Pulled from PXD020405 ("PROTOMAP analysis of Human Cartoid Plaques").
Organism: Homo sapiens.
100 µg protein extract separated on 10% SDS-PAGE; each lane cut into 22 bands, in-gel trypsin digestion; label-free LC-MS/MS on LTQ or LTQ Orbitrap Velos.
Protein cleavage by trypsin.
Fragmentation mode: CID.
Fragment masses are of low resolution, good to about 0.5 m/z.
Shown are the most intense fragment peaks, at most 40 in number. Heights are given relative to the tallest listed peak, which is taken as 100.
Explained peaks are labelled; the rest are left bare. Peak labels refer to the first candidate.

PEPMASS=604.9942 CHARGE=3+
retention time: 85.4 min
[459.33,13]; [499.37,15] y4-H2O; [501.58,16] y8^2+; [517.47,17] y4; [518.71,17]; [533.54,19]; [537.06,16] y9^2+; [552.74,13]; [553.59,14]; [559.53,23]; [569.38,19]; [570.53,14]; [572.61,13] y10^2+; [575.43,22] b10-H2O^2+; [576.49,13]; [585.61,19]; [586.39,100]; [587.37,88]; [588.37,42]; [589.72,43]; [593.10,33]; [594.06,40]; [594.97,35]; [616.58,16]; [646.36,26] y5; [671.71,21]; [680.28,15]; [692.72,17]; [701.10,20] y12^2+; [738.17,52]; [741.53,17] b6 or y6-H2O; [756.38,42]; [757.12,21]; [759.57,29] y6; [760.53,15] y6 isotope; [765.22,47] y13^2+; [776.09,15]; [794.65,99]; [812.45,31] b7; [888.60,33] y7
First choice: (fo)-QKQQEAALELEELKK, 0.85; alternatively QK(fo)QQEAALELEELKK, 0.05
Localization is not certain.
Formula: C78H133N21O28; Precursor mass error: -1.2 ppm; Intensity explained: 27%; Bond coverage: 9 of 14; Protein match: Caldesmon (CALD1, Q05682); Protein's organism: Homo sapiens; Measured neutral mass: 1811.961 Da